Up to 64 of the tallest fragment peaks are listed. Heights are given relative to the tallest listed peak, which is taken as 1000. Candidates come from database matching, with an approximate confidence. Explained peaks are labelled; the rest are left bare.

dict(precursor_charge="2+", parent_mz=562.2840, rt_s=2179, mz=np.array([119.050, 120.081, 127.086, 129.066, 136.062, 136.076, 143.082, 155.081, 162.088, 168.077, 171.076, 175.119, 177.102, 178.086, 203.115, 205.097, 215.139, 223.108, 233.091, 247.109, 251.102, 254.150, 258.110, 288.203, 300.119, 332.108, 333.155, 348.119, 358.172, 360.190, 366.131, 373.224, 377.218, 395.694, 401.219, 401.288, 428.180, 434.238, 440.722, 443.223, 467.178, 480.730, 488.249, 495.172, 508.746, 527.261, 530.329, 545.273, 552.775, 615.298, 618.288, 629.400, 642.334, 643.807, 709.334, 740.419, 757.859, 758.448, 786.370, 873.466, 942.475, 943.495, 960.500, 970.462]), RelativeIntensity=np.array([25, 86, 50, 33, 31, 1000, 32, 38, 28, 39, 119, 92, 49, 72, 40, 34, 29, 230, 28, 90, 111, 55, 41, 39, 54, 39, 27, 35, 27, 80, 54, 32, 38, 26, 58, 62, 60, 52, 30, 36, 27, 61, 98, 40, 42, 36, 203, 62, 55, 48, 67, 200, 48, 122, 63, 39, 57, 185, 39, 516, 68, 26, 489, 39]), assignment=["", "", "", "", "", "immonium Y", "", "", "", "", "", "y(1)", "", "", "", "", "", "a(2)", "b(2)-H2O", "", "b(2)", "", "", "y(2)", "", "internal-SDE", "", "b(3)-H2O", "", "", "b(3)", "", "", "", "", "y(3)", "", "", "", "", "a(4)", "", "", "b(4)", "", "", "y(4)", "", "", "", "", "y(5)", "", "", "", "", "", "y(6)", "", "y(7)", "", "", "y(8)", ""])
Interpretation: YSDEVEIIR - confident, 99%
Elemental formula: C49H78N12O18; Mass error: -2.0 ppm; Protein's organism: Rattus norvegicus; Observed mass: 1122.553 Da; Residues the ladder does not order: none

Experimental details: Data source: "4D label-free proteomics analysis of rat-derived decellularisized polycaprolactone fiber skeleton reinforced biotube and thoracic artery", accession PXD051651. Taxonomy: Rattus norvegicus. Experimental condition: material: decellularized polycaprolactone fiber reinforced biotube. Peptides were produced with trypsin as the protease. Instrument and fragmentation method: Orbitrap Fusion, HCD.